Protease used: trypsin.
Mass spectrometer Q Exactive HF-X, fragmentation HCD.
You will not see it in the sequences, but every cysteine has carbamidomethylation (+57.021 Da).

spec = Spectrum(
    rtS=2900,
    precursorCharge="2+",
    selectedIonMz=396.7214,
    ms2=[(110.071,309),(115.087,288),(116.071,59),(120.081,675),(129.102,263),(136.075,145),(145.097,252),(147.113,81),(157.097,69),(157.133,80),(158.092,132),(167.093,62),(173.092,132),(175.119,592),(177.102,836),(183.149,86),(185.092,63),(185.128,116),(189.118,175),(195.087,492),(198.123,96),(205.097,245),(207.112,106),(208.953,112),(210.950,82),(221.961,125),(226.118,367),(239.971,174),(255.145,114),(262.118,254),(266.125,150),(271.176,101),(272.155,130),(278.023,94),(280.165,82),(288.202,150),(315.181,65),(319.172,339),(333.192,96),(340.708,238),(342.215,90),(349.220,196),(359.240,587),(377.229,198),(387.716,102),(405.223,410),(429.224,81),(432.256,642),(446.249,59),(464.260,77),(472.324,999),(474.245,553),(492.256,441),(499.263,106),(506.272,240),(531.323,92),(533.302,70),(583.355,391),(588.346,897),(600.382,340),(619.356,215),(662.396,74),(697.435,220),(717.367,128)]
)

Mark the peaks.
Imm-F 120.081 | y1-NH3 158.092 | y1 175.119 | a2 177.102 | b2 205.097 | b3 262.118 | y3 319.172 | parent-H2O 2+ 387.716 | y4 432.256 | y5 531.323 | y6 588.346

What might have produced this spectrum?
GFGVLGSR (prob. 0.98)

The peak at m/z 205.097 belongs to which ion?
Identity of m/z 205.097: b2 - the first 2 residues (GF), charge 1+.